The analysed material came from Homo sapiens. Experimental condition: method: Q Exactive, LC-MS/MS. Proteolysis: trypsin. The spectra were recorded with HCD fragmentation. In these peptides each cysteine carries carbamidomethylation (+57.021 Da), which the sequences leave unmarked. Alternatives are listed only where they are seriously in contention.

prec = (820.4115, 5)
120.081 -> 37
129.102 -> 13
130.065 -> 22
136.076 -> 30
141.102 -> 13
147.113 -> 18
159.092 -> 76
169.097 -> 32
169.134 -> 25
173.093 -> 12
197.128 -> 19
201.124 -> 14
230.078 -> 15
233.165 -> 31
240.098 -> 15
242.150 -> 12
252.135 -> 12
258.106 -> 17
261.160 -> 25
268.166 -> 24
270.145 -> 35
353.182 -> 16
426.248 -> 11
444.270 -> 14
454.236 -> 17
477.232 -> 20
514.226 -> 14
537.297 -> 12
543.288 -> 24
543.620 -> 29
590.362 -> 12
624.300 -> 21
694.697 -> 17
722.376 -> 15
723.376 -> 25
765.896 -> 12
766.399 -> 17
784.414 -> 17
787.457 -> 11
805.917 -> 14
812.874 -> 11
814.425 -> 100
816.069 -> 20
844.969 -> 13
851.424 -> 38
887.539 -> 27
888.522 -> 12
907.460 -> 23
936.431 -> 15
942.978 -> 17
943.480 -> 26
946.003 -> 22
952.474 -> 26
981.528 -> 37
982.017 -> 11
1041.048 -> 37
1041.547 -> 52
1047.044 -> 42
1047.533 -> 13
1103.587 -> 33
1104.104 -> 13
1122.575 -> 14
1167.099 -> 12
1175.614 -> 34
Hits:
1. LFATEATSDWLNAN(deam)NVPATPVAWPSQEGQNPSLSSIRK (very weak, 30%)
2. LFATEATSDWLN(deam)ANNVPATPVAWPSQEGQNPSLSSIRK (very weak, 30%)
3. LFATEATSDWLNANN(deam)VPATPVAWPSQEGQNPSLSSIRK (very weak, 30%)
Source protein: Carbamoyl-phosphate synthase [ammonia], mitochondrial (CPS1, P31327)
Protein's organism: Homo sapiens
Observed mass: 4097.021 Da
Peak annotations for the first candidate: 147.11 [y1], 590.36 [y5], 887.54 [y8], 444.27 [y8^2], 722.38 [y13^2], 765.90 [y14^2], 814.43 [y15^2], 543.29 [y15^3], 907.46 [y16^2], 942.98 [y17^2], 1041.05 [y19^2], 1175.61 [y22^2], 261.16 [b2], 936.43 [b9], 129.10 [y1-H2O], 805.92 [y15-NH3^2], 1167.10 [y22-NH3^2], 233.17 [a2], 252.14 [int(PAT-H2O)], 268.17 [int(VPA)], 270.15 [int(PAT)], 120.08 [Imm-F], 159.09 [Imm-W], 543.62 [y15^3 isotope], 766.40 [y14^2 isotope], 943.48 [y17^2 isotope], 1041.55 [y19^2 isotope]